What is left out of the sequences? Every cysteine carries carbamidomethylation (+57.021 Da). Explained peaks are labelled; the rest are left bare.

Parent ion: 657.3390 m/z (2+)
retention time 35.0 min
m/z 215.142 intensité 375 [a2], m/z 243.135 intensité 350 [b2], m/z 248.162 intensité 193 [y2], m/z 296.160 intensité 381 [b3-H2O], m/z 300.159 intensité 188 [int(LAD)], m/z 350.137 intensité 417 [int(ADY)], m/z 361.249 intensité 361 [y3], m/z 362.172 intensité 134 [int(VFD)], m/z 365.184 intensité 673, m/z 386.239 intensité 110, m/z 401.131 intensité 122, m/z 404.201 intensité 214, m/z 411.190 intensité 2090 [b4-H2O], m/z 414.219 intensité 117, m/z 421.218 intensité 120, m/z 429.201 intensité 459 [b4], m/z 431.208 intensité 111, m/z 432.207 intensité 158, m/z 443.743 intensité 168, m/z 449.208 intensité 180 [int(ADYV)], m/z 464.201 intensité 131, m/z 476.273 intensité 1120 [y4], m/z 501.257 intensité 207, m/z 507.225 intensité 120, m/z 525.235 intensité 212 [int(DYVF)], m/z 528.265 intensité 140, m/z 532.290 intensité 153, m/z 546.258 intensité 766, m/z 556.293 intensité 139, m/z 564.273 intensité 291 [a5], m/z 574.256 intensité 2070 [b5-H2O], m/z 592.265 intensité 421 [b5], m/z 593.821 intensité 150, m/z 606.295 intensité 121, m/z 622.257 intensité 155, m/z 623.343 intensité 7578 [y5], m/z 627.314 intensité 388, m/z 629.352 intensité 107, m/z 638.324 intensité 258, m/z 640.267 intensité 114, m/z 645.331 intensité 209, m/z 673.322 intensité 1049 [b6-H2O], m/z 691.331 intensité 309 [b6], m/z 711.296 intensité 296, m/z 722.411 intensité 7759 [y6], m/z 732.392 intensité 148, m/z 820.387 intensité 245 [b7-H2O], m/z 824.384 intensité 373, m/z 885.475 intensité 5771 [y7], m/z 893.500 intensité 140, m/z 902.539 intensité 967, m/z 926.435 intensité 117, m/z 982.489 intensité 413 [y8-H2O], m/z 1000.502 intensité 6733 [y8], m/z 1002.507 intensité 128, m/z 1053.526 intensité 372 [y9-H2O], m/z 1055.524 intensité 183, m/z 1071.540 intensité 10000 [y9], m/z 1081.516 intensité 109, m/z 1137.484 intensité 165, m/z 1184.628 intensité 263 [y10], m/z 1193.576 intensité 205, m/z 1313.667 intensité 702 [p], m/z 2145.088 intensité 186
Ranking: {"ELADYVFDITK": "99%"}
Modifications: none | Monoisotopic mass: 1312.6551 Da | Mass error: +6.4 ppm | Cleavages seen: 9 of 10 | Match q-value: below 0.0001 | Residues the ladder does not order: T10-K11

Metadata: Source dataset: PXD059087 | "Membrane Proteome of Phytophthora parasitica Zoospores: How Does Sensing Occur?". Sample species: Phytophthora nicotianae. Recorded for this sample: material: zoospore flagella membrane fraction; time: zoospore stage; medium: V8 liquid medium, then 2% water agar for 7 days, zoospores released in water; extract: membrane-enriched (Mem-PER), SDS-PAGE gel band in-gel tryptic digest. The digesting enzyme was trypsin. Tandem mass spectra were obtained on timsTOF Pro.